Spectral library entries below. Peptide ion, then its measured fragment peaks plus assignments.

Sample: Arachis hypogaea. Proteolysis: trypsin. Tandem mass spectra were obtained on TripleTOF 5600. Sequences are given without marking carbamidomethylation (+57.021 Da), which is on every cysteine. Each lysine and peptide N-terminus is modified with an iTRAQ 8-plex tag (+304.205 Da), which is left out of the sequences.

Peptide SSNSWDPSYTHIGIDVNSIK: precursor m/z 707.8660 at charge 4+
110.07 202 Imm-H
130.06 229
132.08 45
136.08 132 Imm-Y
139.09 60
141.10 91
143.10 88
145.10 85
147.11 79
157.10 47
159.09 403 Imm-W
173.13 57
185.09 52
187.09 45
187.11 56
201.18 251
203.18 155
205.19 150
219.19 166
221.20 87
223.15 69
223.20 70
239.11 115 internal TH
251.15 55
282.11 48
285.08 75
305.21 135 intact tag
330.15 59
374.23 87 y(4)-H2O 2+
392.24 232 b(1)
431.19 55
451.32 999 y(1)
461.27 67 b(2)-H2O
479.26 81 b(2)
540.25 53
558.27 72
558.29 48
564.40 152 y(2)
575.30 75 b(3)-H2O
586.25 62
586.27 82
593.31 309 b(3)
637.33 45
651.43 105 y(3)
652.35 66 a(4)
662.32 49
662.34 100 b(4)-H2O
671.35 65
680.34 210 b(4)
680.37 117
699.35 73
765.47 59 y(4)
838.44 45
852.38 59
866.42 55 b(5)
963.44 70 b(6)-H2O
981.45 498 b(6)
981.48 162
984.47 79
984.51 52
991.47 57
992.50 48
1149.69 49 y(8)
1566.72 45 b(11)
ID confidence: 0.99

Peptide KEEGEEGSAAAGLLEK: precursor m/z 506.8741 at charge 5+
102.06 90
110.07 266
130.05 90
136.07 173
141.09 104
141.10 117
143.10 304
145.10 270
147.11 161
149.12 87
153.11 213
163.10 122
163.11 129
175.12 110
187.07 103
201.18 999
203.18 179
205.19 148
215.12 90
219.19 539
221.19 135
233.13 111
304.22 90
305.20 187
305.22 180
323.22 129
404.28 201
440.27 90
450.32 83
451.31 849 y(1)
451.33 317
452.27 103
477.26 89
487.32 169
497.80 84
522.35 80
537.37 98
562.35 250 y(2)-H2O
577.33 92
580.35 348 y(2)
580.38 77
583.29 89
604.39 199
635.40 186
637.37 78
684.36 154 b(7) 2+
691.39 98
693.45 170 y(3)
716.45 99
718.88 278 b(8)-H2O 2+
728.37 99
737.49 115 b(1)
763.39 167 b(9) 2+
798.92 90 b(10) 2+
799.41 89
837.54 78
866.54 193 b(2)
995.59 141 b(3)
1181.65 264 b(5)
1282.71 103
1310.71 155 b(6)
1453.76 212
1507.76 157 b(9)-H2O
1706.88 108 b(12)-H2O
ID confidence: 0.99

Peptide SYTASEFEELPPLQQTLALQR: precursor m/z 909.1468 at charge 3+
110.07 210
136.07 251 Imm-Y
143.10 188
145.11 231
159.10 217
175.12 470 y(1)
183.15 232
201.11 188
201.18 610
219.19 406
259.09 485
277.12 208
303.18 188 y(2)
305.21 210
340.20 171
351.14 167
360.16 180
362.23 230
374.23 208
392.24 209 b(1)
416.26 207 y(3)
419.24 220
436.26 238
451.31 232
452.29 172
479.20 272
522.36 189
540.24 293
540.28 210
555.29 167
605.31 168
632.90 189
637.36 185
638.34 171 b(3)-H2O
656.37 258
663.40 194
675.35 298
699.39 234 a(4)
708.34 198
727.39 503 b(4)
750.44 186
768.36 356
797.41 192
814.42 339 b(5)
915.48 211
925.48 318
940.52 168 y(8)-NH3
943.44 487
943.50 398
957.54 519 y(8)
1070.64 189 y(9)
1167.67 567 y(10)
1167.70 293
1214.57 210
1264.67 507
1264.71 972
1264.73 959
1264.74 999 y(11)
1264.78 465
1295.67 189
1295.75 188
1296.71 251
1348.59 254
1348.63 383 b(9)
ID confidence: 0.99

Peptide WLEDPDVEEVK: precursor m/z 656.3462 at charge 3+
110.07 275
136.08 252
138.04 130
139.09 142
141.10 274
143.10 357
145.10 241
147.11 143
159.09 153 Imm-W
159.10 176
161.11 165
163.11 131
175.12 131
187.13 143
201.12 156
201.18 825
203.18 308
205.18 177
213.09 329
219.19 462
221.19 153
229.11 148
233.13 174
255.08 134
304.21 109
305.21 285 intact tag
323.22 109
328.11 140 internal DPD
347.15 108
362.23 98
363.19 109
376.24 92
451.31 999 y(1)
463.30 130 a(1)
490.30 100
491.28 165
491.30 197
492.29 131
548.35 110
550.36 143
550.38 306 y(2)
576.39 112 a(2)
604.35 98
604.37 240 b(2)
653.40 97
679.40 221
679.44 154 y(3)
705.39 101
708.37 133
732.43 173
733.39 154
753.38 97
790.44 111
808.45 141
808.49 97 y(4)
848.41 131
848.44 329 b(4)
848.47 221
849.42 164
1060.49 127
1060.54 385 b(6)
1061.52 175
1061.57 131
1159.59 164 b(7)
ID confidence: 0.99

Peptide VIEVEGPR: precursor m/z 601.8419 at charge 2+
110.07 85
133.04 38
136.07 68
141.09 36
143.10 68
145.11 71
147.11 36
155.08 40
161.11 31
162.09 27
163.11 75
175.12 38 y(1)
189.09 28
201.18 195
203.18 46
205.19 32
219.19 121
221.20 56
255.15 53 y(2)-NH3
305.21 39
305.21 73 intact tag
312.17 68 y(3)-NH3
329.20 151 y(3)
404.28 102 b(1)
404.29 42
420.24 82
451.32 251
517.38 35
535.26 77
535.29 42
538.35 39
552.29 41
557.30 52 y(5)
557.32 28
564.39 28
574.38 41
614.37 52
615.39 38
663.32 43
686.36 40 y(6)
716.47 27
723.34 31
729.41 36
745.47 29 b(4)
746.36 26
799.40 34
799.43 131 y(7)
800.46 53
870.41 26
874.52 59 b(5)
898.47 65
898.49 167
898.51 189
898.55 38
935.44 27
984.52 57
1041.59 29
1042.60 33
1056.57 46
1056.60 44
1060.58 26
1060.61 43
1202.70 999 precursor
1802.00 38
ID confidence: 0.99